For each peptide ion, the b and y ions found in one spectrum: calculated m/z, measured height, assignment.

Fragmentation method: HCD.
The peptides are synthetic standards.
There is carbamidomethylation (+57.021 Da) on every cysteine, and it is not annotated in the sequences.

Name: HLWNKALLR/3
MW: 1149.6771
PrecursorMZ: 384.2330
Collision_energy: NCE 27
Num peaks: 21
175.119 19 y1
201.147 1 y3++
219.118 1 b3++
236.666 2 y4++
251.150 44 b2
288.203 28 y2
300.713 5 y5++
340.187 2 b5++
357.735 3 y6++
375.706 17 b6++
401.287 88 y3
432.248 3 b7++
437.230 19 b3
450.774 12 y7++
472.324 100 y4
507.316 13 y8++
551.273 16 b4
600.419 11 y5
679.367 5 b5
714.462 9 y6
900.541 1 y7

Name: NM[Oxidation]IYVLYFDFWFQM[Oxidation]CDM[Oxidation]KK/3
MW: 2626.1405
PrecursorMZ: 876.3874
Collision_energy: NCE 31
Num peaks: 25
147.113 4 y1
262.086 100 b2
275.208 2 y2
375.170 31 b3
422.243 7 y3
537.270 3 y4
538.233 7 b4
637.301 3 b5
653.275 4 y9++
697.301 4 y5
726.809 5 y10++
784.323 4 y11++
844.336 7 y6
857.857 6 y12++
939.388 15 y13++
972.395 10 y7
995.930 17 y14++
1045.465 7 y15++
1119.463 12 y8
1126.996 12 y16++
1183.538 7 y17++
1305.542 8 y9
1452.611 4 y10
1567.638 3 y11
1714.706 3 y12

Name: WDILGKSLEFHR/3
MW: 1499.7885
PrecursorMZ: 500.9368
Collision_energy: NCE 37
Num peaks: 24
156.593 2 y2++
175.119 49 y1
230.127 6 y3++
294.648 1 y4++
302.114 33 b2
312.178 22 y2
351.190 2 y5++
394.706 4 y6++
415.198 4 b3
457.261 1 b8++
458.754 13 y7++
459.246 61 y3
487.264 25 y8++
543.806 21 y9++
585.303 1 b5
588.289 53 y4
600.348 5 y10++
657.862 6 y11++
701.373 33 y5
788.405 100 y6
800.430 2 b7
916.500 9 y7
973.521 47 y8
1086.605 12 y9

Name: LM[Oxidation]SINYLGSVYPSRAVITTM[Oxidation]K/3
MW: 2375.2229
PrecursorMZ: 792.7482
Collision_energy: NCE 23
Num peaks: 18
261.127 41 b2
294.148 1 y2
348.159 11 b3
461.243 5 b4
496.244 2 y4
560.313 8 y10++
575.286 4 b5
641.845 11 y11++
734.895 7 y13++
738.349 5 b6
763.406 42 y14++
819.948 34 y15++
851.433 2 b7
901.479 18 y16++
958.501 55 y17++
1015.043 13 y18++
1058.559 100 y19++
1132.077 2 y20++

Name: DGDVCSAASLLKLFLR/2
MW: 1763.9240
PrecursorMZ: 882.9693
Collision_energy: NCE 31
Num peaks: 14
175.119 47 y1
288.083 96 b3
288.203 20 y2
548.355 14 y4
609.882 12 y11++
676.450 16 y5
689.897 56 y12++
789.535 20 y6
902.619 46 y7
989.651 69 y8
1060.688 100 y9
1131.725 57 y10
1218.757 95 y11
1378.787 71 y12

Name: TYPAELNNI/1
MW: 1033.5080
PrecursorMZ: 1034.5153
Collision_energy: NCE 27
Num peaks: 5
246.145 7 y2
473.272 9 y4
562.251 13 b5
675.335 18 b6
770.404 100 y7

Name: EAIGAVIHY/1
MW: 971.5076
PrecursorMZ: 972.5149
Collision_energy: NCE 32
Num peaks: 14
201.087 5 b2
314.171 5 b3
319.140 100 y2
371.193 6 b4
432.224 32 y3
442.230 32 b5
531.293 8 y4
541.298 42 b6
602.330 3 y5
654.382 11 b7
659.351 8 y6
772.435 4 y7
791.441 19 b8
843.472 3 y8

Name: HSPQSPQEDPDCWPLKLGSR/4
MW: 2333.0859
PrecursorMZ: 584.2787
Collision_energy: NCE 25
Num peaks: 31
175.119 2 y1
225.098 8 b2
225.608 3 b4++
269.124 4 b5++
317.651 4 b6++
319.172 2 y3
381.680 7 b7++
385.748 1 y7++
432.257 2 y4
443.564 23 y11+++
446.201 7 b8++
450.210 24 b4
478.787 2 y8++
481.906 6 y12+++
503.715 3 b9++
524.921 2 y13+++
537.242 54 b5
558.803 9 y9++
599.958 66 y15+++
616.316 7 y10++
628.969 5 y16+++
634.294 2 b6
664.843 100 y11++
722.356 34 y12++
762.353 11 b7
770.488 7 y7
786.877 37 y13++
850.907 5 y14++
891.396 2 b8
899.433 6 y15++
1006.422 4 b9

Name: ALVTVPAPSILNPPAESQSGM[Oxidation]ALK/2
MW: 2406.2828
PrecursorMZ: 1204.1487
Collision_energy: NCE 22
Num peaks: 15
284.197 4 b3
385.245 6 b4
484.313 25 b5
837.413 3 y8
878.451 10 y17++
962.496 100 y19++
1012.030 9 y20++
1062.554 12 y21++
1112.088 4 y22++
1176.699 12 b12
1231.599 35 y12
1345.642 7 y13
1458.726 6 y14
1755.895 14 y17
1923.984 61 y19

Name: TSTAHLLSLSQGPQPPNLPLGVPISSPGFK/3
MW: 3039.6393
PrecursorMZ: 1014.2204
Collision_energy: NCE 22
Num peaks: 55
147.113 1 y1
294.181 1 y2
351.203 1 y3
416.732 2 y8++
448.255 5 y4
498.231 2 b5
506.277 1 b10++
535.287 2 y5
570.306 1 b11++
598.817 1 b12++
599.845 11 y12++
611.315 2 b6
622.320 3 y6
647.344 1 b13++
656.387 3 y13++
711.373 11 b14++
724.399 5 b7
735.404 1 y7
759.899 5 b15++
761.935 1 y15++
808.426 1 b16++
810.461 100 y16++
832.456 26 y8
865.447 5 b17++
874.491 1 y17++
921.989 39 b18++
923.017 10 y18++
924.515 5 b9
931.525 2 y9
951.528 9 y19++
970.515 1 b19++
988.546 6 y10
1011.547 3 b10
1027.057 4 b20++
1055.568 2 b21++
1059.073 5 y21++
1101.630 1 y11
1105.102 14 b22++
1115.615 1 y22++
1139.605 4 b11
1159.131 2 y23++
1196.627 5 b12
1198.683 25 y12
1210.171 1 b24++
1253.687 1 b25++
1272.215 1 y25++
1297.203 1 b26++
1311.767 2 y13
1421.738 27 b14
1425.810 1 y14
1426.787 1 y28++
1522.863 4 y15
1619.916 5 y16
1729.887 1 b17
1842.971 2 b18

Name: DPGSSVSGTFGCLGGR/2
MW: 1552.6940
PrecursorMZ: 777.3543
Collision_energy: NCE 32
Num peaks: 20
175.119 3 y1
213.087 13 b2
270.108 16 b3
289.162 9 y3
357.140 13 b4
402.246 6 y4
444.173 9 b5
543.241 8 b6
562.277 3 y5
619.298 14 y6
630.273 6 b7
719.841 3 y15++
766.366 16 y7
867.414 10 y8
924.436 40 y9
1011.468 100 y10
1110.536 30 y11
1197.568 35 y12
1284.600 11 y13
1341.622 16 y14